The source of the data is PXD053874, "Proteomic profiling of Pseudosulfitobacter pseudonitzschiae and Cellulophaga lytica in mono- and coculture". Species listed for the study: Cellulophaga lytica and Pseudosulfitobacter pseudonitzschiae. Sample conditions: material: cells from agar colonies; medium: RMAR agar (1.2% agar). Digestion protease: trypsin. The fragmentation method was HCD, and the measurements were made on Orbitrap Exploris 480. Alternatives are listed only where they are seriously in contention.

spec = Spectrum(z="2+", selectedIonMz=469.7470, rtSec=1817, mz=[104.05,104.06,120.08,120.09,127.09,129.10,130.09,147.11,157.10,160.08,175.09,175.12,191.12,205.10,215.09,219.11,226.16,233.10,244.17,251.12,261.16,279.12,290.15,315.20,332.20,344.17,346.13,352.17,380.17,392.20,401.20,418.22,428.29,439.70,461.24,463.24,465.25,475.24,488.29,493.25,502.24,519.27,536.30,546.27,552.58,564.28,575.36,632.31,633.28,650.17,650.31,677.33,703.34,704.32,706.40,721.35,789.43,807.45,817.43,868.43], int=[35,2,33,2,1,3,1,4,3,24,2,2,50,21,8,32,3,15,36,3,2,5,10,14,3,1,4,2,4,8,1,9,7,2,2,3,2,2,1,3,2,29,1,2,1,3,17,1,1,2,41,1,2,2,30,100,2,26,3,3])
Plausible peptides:
* MTMFLAPK - 0.99
Calculated monoisotopic mass: 937.4765 Da
Explained intensity: 46%
From protein: Translation initiation factor IF-3 (Celly_2406, F0RHF7)
Residues: 129-136
Annotated peaks:
m/z 104.05: immonium M
m/z 120.08: immonium F
m/z 129.10: y1-H2O
m/z 130.09: y1-NH3
m/z 147.11: y1
m/z 205.10: a2
m/z 215.09: b2-H2O
m/z 226.16: y2-H2O
m/z 233.10: b2
m/z 244.17: y2
m/z 251.12: int. MF-CO
m/z 261.16: int. FL
m/z 279.12: int. MF
m/z 315.20: y3
m/z 332.20: int. FLA
m/z 346.13: b3-H2O
m/z 380.17: int. TMF
m/z 392.20: int. MFL
m/z 428.29: y4
m/z 461.24: parent-NH3++
m/z 463.24: int. MFLA
m/z 493.25: int. TMFL
m/z 575.36: y5
m/z 706.40: y6
m/z 789.43: y7-H2O
m/z 807.45: y7
Probably co-isolated: AFAMTGWR/2 at m/z 470.23, with y1 175.12, b2 219.11, b3 290.15, y3 418.22, y4 519.27, y5 650.31, y6 721.35